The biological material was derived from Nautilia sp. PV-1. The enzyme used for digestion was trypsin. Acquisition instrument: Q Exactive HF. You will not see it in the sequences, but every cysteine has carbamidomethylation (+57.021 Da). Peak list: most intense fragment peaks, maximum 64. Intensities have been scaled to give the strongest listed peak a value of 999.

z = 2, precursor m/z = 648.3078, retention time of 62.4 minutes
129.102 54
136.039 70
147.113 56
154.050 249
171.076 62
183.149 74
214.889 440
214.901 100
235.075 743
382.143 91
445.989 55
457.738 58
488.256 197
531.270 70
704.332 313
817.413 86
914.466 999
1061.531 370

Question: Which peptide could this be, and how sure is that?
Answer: SM(+15.99)FPITDAQNR
Estimated probability: 99%

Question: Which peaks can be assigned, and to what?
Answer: b2-64 at 171.076, b2 at 235.075, b3 at 382.143, y8^2 at 457.738, y4 at 488.256, y9^2 at 531.270, y6 at 704.332, y7 at 817.413, y8 at 914.466, y9 at 1061.531

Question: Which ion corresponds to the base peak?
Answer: The ion at m/z 914.466 is y8, corresponding to the last 8 residues (PITDAQNR), charge 1+.

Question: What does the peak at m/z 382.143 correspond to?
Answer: You are looking at b3 at m/z 382.143, which corresponds to the first 3 residues (SMF), charge 1+.